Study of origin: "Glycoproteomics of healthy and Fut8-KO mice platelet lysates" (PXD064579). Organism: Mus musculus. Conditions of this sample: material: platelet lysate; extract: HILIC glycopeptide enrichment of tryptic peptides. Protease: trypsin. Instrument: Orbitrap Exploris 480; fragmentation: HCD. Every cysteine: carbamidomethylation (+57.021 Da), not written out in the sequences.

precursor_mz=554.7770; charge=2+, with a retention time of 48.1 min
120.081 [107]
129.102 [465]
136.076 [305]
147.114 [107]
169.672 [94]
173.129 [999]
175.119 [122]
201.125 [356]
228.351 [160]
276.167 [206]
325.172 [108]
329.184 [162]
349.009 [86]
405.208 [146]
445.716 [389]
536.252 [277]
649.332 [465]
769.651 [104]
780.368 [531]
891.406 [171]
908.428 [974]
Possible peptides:
1. TVQMIMETR - 99%
PTMs: none | Molecular formula: C45H81N13O15S2 | Monoisotopic mass: 1107.5417 Da | Mass error: -2.0 ppm | Explained intensity: 77% | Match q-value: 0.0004 | Source protein: 1-phosphatidylinositol 4,5-bisphosphate phosphodiesterase gamma-2 (Plcg2, Q8CIH5) | Residues: 42-50 | Taxon: Mus musculus | Order taken from the database: T1-V2
Annotation:
a2 173.129
y1 175.119
b2 201.125
y2 276.167
y5++ 325.172
b3 329.184
y3 405.208
y7-H2O++ 445.716
y4 536.252
y5 649.332
y6 780.368
y7-NH3 891.406
y7 908.428